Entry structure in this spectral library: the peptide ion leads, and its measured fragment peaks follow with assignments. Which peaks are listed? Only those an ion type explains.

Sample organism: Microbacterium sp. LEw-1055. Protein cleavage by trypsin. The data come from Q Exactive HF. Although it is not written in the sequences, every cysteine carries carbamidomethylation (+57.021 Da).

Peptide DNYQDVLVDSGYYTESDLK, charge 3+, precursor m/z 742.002
{185.16, 46} internal VL-CO
{187.11, 39} internal DV-CO
{202.08, 16} a2
{213.16, 17} internal VL
{215.10, 54} internal DV
{230.08, 100} b2
{237.12, 12} internal YT-CO
{244.09, 38} internal QD
{260.20, 93} y2
{265.12, 10} internal YT
{292.13, 32} internal YQ
{308.12, 17} internal SGY
{328.18, 39} internal DVL
{343.16, 32} internal QDV
{375.22, 18} y3
{393.14, 34} b3
{407.15, 47} internal YQD
{433.15, 35} internal TESD
{462.25, 53} y4
{591.29, 33} y5
{619.19, 13} b5-NH3
{636.23, 12} b5
{692.34, 95} y6
{718.26, 40} b6-NH3
{735.30, 31} b6
{831.35, 16} b7-NH3
{848.37, 14} b7
{855.41, 100} y7
{1075.49, 18} y9
{1162.52, 30} y10
{1277.55, 30} y11
P(correct): 0.99

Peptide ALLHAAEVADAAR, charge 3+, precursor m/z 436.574
{102.06, 10} imm E
{110.07, 78} imm H
{112.09, 8} imm R-NH3
{115.09, 11} internal AA-CO
{143.08, 7} internal AA
{143.12, 24} internal VA-CO
{157.13, 34} a2
{158.09, 24} y1-NH3
{159.08, 22} internal AD-CO
{171.11, 12} internal VA
{175.12, 86} y1
{185.13, 8} b2
{187.07, 13} internal AD
{209.10, 11} internal HA
{229.13, 24} y2-NH3
{246.16, 11} y2
{251.15, 12} internal LH
{258.11, 6} internal ADA
{280.14, 6} internal HAA
{317.19, 100} y3
{322.19, 9} internal LHA
{409.18, 8} internal HAAE
{432.22, 77} y4
{478.31, 9} a5
{503.25, 60} y5
{506.30, 25} b5
{577.34, 11} b6
{602.32, 9} y6
{706.39, 34} b7
P(correct): 0.99